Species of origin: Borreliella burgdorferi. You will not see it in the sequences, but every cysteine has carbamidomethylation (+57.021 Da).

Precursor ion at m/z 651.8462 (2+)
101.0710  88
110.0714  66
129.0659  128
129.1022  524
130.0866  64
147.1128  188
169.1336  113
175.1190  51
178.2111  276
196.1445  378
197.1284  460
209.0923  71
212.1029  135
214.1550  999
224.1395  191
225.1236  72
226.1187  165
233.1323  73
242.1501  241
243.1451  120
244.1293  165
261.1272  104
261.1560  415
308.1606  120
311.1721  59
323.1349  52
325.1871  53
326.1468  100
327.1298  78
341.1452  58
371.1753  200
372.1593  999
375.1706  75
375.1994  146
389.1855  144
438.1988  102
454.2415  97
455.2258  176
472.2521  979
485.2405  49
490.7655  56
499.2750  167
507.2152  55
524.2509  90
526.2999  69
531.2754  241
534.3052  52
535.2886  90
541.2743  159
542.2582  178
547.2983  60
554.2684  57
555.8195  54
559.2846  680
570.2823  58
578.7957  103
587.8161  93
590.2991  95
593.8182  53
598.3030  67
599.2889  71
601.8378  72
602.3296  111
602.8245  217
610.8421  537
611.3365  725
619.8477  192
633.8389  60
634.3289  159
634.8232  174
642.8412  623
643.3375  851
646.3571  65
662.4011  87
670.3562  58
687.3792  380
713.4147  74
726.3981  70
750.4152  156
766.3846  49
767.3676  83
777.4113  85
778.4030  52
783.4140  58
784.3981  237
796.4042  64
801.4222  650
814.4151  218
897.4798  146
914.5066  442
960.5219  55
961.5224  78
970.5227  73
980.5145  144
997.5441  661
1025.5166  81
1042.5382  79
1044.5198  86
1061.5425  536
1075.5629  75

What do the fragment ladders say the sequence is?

The neutral mass calculated from the precursor m/z 651.8462 and charge 2+ is 1301.678 Da.

y fragments, read from the C-terminus, starting with one water and one proton (19.018):
y1 147.1128: +128.0950 = K
y2 261.1560: +114.0432 = N
y3 375.1994: +114.0434 = N
y4 472.2521: +97.0527 = P
y5 559.2846: +87.0325 = S
y6 687.3792: +128.0946 = K
y7 801.4222: +114.0430 = N
y8 914.5066: +113.0844 = L/I
y9 1061.5425: +147.0359 = M(+15.99)
Subtract the last y ion from the whole peptide (MH+): 241.14 = a mass that would fit L/I + Q

b series, read from the N-terminus, starting from a proton (1.007):
b2 242.1501: +241.1428 = a mass that would fit L/I + Q
b3 389.1855: +147.0354 = M(+15.99)
b 1042.5382: +653.3527 = a stretch that the mass alone does not identify
Step from the final b ion to the whole peptide (MH+ - H2O): 242.14 = a mass that would fit E + L/I, or K + N

The steps fix [241.1428]M(ox)LNKSPNNK, where a mass stands for residues that they leave open. I and L are not distinguished.

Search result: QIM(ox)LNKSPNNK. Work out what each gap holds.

241.1428 = QI (calculated 241.143)
Peptide mass: 1301.676 Da (calculated).

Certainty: 0.99
Peak labels: {"101.0710": "a1+", "129.1022": "y1-H2O+", "130.0866": "y1-NH3+", "147.1128": "y1+", "212.1029": "internal PN", "214.1550": "a2+", "224.1395": "b2-H2O+", "225.1236": "b2-NH3+", "233.1323": "internal IM(ox)-CO", "242.1501": "b2+", "243.1451": "y2-H2O+", "244.1293": "y2-NH3+", "261.1272": "internal IM(ox)", "261.1560": "y2+", "325.1871": "b3-CH4SO+", "326.1468": "internal PNN", "371.1753": "b3-H2O+", "372.1593": "b3-NH3+", "375.1706": "internal M(ox)LN", "375.1994": "y3+", "389.1855": "b3+", "454.2415": "y4-H2O+", "455.2258": "y4-NH3+", "472.2521": "y4+", "485.2405": "b4-NH3+", "499.2750": "y9-CH4SO++", "531.2754": "y9++", "541.2743": "y5-H2O+", "542.2582": "y5-NH3+", "555.8195": "y10-CH4SO++", "559.2846": "y5+", "570.2823": "b10-NH3++", "578.7957": "b10++", "587.8161": "y10++", "598.3030": "b5-H2O+", "599.2889": "b5-NH3+", "619.8477": "p-CH4SO++", "642.8412": "p-H2O++", "643.3375": "p-NH3++", "670.3562": "y6-NH3+", "687.3792": "y6+", "726.3981": "b6-H2O+", "783.4140": "y7-H2O+", "784.3981": "y7-NH3+", "801.4222": "y7+", "814.4151": "b7-NH3+", "897.4798": "y8-NH3+", "914.5066": "y8+", "997.5441": "y9-CH4SO+", "1025.5166": "b9-NH3+", "1042.5382": "b9+", "1044.5198": "y9-NH3+", "1061.5425": "y9+"}